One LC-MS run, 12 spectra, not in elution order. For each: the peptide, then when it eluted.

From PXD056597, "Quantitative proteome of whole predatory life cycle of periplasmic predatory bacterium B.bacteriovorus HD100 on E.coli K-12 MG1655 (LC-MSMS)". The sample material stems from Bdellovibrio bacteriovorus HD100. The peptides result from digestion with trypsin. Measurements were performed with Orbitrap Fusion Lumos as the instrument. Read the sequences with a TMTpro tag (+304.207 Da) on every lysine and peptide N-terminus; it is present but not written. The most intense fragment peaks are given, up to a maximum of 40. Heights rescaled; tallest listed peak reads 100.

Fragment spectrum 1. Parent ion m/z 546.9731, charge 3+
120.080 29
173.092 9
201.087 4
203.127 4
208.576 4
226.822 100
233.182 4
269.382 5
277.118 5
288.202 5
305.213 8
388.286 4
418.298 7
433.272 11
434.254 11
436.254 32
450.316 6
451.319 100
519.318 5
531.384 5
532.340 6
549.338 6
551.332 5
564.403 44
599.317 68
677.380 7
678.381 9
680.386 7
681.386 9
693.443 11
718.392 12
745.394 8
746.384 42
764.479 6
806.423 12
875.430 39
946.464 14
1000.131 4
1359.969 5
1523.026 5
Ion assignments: y1 (451.319); y2 (564.403); y3 (693.443); y4 (764.479); b1 (436.254); b2 (599.317); b3 (746.384); b4 (875.430); b5 (946.464); a3 (718.392); internal-EA-CO (173.092); internal-EA (201.087); internal-FE (277.118); F immonium (120.080); cleaved tag (305.213)
Best hit: MYFEAELK
Est. probability: 99%
Retention time: 77.1 min

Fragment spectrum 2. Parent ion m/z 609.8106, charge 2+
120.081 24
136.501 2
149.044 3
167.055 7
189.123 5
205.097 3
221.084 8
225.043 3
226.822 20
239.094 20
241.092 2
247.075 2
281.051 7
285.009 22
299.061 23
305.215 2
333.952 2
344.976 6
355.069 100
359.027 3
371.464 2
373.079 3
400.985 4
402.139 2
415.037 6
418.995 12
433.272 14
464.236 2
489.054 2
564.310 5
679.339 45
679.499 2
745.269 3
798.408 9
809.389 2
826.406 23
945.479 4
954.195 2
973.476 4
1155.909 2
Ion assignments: y2 (189.123); b1 (433.272); b2 (564.310); b3 (679.339); b4 (826.406); b5 (973.476); a4 (798.408); a5 (945.479); F immonium (120.081); cleaved tag (305.215)
Best hit: QMDFFGGL
Est. probability: 99%
Retention time: 89.6 min

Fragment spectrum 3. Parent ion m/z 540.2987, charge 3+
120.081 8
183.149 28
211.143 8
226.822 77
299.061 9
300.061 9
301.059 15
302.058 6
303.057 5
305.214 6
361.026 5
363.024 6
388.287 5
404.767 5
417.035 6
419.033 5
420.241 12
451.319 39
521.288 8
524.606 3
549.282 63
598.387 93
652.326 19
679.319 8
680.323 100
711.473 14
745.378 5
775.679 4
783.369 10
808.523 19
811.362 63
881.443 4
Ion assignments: y1 (451.319); y2 (598.387); y3 (711.473); y4 (808.523); y4²⁺ (404.767); b1 (420.241); b2 (549.282); b3 (680.323); b4 (811.362); a2 (521.288); a3 (652.326); a4 (783.369); internal-PI-CO (183.149); internal-PI (211.143); F immonium (120.081); cleaved tag (305.214)
Best hit: DEMMPIFK
Est. probability: 99%
Retention time: 81.0 min

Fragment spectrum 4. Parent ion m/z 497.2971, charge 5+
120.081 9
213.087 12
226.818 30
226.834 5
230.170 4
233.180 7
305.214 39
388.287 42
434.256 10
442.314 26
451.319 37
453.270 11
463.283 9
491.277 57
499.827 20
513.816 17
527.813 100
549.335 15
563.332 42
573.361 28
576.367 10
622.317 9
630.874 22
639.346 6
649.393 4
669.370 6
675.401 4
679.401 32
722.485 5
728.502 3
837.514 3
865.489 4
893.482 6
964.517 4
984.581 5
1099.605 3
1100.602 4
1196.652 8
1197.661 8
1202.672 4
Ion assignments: y1 (451.319); y2²⁺ (442.314); y3²⁺ (499.827); y4²⁺ (573.361); y5²⁺ (630.874); y6²⁺ (679.401); y6³⁺ (453.270); b1 (434.256); b2 (491.277); b3 (622.317); b4²⁺ (527.813); b5²⁺ (563.332); b7²⁺ (669.370); a2 (463.283); internal-PD (213.087); F immonium (120.081); cleaved tag (305.214)
Best hit: EGMKAPDFDKK
Est. probability: 99%
Retention time: 56.2 min

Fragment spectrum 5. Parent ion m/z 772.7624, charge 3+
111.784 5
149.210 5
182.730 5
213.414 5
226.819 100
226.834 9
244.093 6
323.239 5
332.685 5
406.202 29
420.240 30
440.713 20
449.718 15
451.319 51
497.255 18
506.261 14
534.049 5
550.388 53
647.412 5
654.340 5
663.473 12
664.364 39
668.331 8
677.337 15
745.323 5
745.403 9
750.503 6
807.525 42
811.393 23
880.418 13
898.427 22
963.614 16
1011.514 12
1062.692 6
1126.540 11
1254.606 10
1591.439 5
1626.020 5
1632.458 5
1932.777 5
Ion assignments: y1 (451.319); y2 (550.388); y3 (663.473); y4 (750.503); y5 (807.525); y7 (963.614); y8 (1062.692); b1 (420.240); b3 (664.364); b4 (811.393); b5 (898.427); b6 (1011.514); b7 (1126.540); b8 (1254.606); b5-H2O (880.418); internal-DQ (244.093)
Best hit: DPFM[Oxidation]SIDQVGVGSLVK
Est. probability: 99%
Retention time: 85.4 min

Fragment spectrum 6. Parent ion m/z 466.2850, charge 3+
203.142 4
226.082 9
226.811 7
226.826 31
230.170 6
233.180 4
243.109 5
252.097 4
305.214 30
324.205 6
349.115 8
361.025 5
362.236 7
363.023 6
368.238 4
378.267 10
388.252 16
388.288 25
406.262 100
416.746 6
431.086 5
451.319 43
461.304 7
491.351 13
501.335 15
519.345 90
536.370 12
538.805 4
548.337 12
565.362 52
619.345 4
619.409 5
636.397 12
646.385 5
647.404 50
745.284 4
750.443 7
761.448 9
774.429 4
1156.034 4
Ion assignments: y1 (451.319); y2 (565.362); y3 (636.397); y4 (750.443); b1 (406.262); b2 (519.345); b3 (647.404); b4 (761.448); y2-NH3 (548.337); b2-H2O (501.335); a1 (378.267); a2 (491.351); a3 (619.409); internal-QN (243.109); cleaved tag (305.214)
Best hit: TIQNANK
Est. probability: 99%
Retention time: 38.6 min

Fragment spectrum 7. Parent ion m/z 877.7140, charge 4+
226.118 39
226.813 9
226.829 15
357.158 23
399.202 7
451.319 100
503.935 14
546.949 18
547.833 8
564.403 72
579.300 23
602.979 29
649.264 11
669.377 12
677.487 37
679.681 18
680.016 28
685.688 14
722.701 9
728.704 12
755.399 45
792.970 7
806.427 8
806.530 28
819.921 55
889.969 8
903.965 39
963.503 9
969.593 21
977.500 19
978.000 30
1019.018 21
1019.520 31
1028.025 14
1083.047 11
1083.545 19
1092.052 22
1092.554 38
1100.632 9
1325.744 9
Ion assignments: y1 (451.319); y2 (564.403); y3 (677.487); y4 (806.530); y5 (969.593); y6 (1100.632); y8 (1325.744); b4²⁺ (547.833); b6²⁺ (669.377); b8²⁺ (755.399); b8³⁺ (503.935); b9²⁺ (819.921); b9³⁺ (546.949); b10³⁺ (579.300); b11²⁺ (903.965); b11³⁺ (602.979); b12²⁺ (977.500); b13²⁺ (1028.025); b13³⁺ (685.688); b14²⁺ (1092.052); b13-H2O²⁺ (1019.018); b14-H2O²⁺ (1083.047); b14-NH3²⁺ (1083.545); internal-QP (226.118); internal-PQM (357.158); internal-PQMYE (649.264); b12²⁺ M+1 (978.000); b13-H2O²⁺ M+1 (1019.520); b14²⁺ M+1 (1092.554)
Best hit: KYGHNEGDEPAFTQPQMYELIK
Est. probability: 99%
Retention time: 74.0 min

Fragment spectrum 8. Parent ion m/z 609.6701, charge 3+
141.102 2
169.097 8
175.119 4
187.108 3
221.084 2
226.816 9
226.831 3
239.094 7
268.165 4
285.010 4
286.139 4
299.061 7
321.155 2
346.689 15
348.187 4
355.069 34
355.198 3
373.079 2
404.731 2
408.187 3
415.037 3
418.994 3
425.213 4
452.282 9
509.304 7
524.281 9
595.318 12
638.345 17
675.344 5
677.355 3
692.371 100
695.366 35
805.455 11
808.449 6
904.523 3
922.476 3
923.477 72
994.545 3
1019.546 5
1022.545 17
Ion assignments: y1 (175.119); y3 (425.213); y4 (524.281); y5 (595.318); y6 (692.371); y6²⁺ (346.689); y7 (805.455); y8 (904.523); y9 (1019.546); b1 (452.282); b2 (509.304); b3 (638.345); b4 (695.366); b5 (808.449); b6 (923.477); b7 (1022.545); y2-NH3 (321.155); y3-NH3 (408.187); y6-NH3 (675.344); b4-H2O (677.355); a7 (994.545); internal-PA-CO (141.102); internal-PA (169.097); internal-VS (187.108); internal-PAV (268.165); internal-GLD (286.139); internal-PAVS (355.198)
Best hit: FGEGLDVIPAVSYR
Est. probability: 99%
Retention time: 84.0 min

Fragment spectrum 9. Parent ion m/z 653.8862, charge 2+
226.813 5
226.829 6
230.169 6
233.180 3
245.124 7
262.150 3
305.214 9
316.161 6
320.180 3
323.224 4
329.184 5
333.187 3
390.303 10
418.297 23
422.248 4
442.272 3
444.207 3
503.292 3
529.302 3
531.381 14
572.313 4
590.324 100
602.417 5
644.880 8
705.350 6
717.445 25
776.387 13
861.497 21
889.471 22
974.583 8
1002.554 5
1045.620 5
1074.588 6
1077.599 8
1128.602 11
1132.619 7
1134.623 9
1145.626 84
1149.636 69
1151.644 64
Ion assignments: y2 (262.150); y3 (333.187); y5 (503.292); y6 (590.324); y7 (705.350); y8 (776.387); y9 (889.471); b1 (418.297); b2 (531.381); b3 (602.417); b4 (717.445); b6 (861.497); b7 (974.583); b8 (1045.620); y2-NH3 (245.124); y3-NH3 (316.161); y6-H2O (572.313); a1 (390.303); parent-H2O²⁺ (644.880); internal-SGLA (329.184); cleaved tag (305.214)
Best hit: LIADSGLASR
Est. probability: 99%
Retention time: 59.4 min

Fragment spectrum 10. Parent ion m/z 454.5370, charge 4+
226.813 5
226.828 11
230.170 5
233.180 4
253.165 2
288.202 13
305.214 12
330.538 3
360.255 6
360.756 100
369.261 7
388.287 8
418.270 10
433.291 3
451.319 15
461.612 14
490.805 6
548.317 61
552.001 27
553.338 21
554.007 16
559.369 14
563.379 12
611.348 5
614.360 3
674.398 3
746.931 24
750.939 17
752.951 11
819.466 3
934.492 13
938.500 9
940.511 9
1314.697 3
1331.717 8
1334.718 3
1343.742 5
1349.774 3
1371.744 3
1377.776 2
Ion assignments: y1 (451.319); y3²⁺ (360.756); y4²⁺ (418.270); b1²⁺ (369.261); b2²⁺ (433.291); b3²⁺ (490.805); b4²⁺ (548.317); b6-NH3²⁺ (674.398); cleaved tag (305.214)
Best hit: KQDDLRK
Est. probability: 98%
Retention time: 39.4 min

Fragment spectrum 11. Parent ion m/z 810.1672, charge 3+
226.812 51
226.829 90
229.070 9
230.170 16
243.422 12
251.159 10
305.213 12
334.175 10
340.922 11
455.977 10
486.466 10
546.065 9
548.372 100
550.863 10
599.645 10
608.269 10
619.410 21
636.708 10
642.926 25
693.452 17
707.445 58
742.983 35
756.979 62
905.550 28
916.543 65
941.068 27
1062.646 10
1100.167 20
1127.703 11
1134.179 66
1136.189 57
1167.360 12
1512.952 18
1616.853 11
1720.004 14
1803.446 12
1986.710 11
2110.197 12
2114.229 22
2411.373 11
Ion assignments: y2 (548.372); y3 (619.410); y6 (916.543); b3²⁺ (642.926); b4²⁺ (707.445); b5 (1512.952); b5²⁺ (756.979); b8²⁺ (905.550); b9²⁺ (941.068); cleaved tag (305.213)
Best hit: KKDEVPAEAPK
Est. probability: 99%
Retention time: 46.8 min

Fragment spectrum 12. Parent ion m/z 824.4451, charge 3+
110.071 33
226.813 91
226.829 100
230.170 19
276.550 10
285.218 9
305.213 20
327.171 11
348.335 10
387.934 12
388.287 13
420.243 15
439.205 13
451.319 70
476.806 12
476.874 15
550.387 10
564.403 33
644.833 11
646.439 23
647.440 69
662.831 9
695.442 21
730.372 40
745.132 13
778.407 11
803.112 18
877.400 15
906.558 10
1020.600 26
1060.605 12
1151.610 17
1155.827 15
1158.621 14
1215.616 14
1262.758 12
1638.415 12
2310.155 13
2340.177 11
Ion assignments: y1 (451.319); y2 (564.403); y5 (906.558); y6 (1020.600); b3 (730.372); b4 (877.400); y3-NH3 (646.439); b7-CH4SO (1151.610); parent-CH4SO³⁺ (803.112); H immonium (110.071); cleaved tag (305.213)
Best hit: YFDM[Oxidation]PLQHVNDQVLK
Est. probability: 99%
Retention time: 71.6 min